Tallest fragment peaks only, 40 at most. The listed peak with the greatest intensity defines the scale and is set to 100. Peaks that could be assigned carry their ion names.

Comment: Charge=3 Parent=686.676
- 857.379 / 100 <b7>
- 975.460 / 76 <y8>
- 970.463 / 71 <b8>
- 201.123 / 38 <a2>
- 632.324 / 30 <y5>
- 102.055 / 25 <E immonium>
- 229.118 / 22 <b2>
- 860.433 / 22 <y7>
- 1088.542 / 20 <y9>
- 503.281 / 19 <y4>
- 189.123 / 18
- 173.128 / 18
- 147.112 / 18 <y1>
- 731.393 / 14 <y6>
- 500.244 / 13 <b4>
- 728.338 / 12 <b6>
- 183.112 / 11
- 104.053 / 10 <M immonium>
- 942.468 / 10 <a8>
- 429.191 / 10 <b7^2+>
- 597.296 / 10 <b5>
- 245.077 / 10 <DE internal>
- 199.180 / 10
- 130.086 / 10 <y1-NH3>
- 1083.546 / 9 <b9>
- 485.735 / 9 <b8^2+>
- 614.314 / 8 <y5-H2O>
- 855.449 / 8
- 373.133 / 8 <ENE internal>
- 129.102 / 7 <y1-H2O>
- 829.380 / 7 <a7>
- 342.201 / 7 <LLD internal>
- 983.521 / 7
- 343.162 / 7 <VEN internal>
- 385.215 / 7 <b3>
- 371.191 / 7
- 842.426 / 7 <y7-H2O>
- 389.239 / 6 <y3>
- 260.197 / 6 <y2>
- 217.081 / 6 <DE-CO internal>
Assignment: DIRDPMELLDEVENELK
Confidence: 99%
Formula: C87H144N22O33S
Share of listed intensity explained: 89%
Backbone bonds with an ion: 15 of 16
Observed mass: 2057.006 Da
Order taken from the database: D1-I2

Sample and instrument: The sample: material: cell-free expression reaction (PURE system); time: 16 h at 37 °C; extract: tryptic digest. The digest was prepared with trypsin. Acquisition instrument: Q Exactive.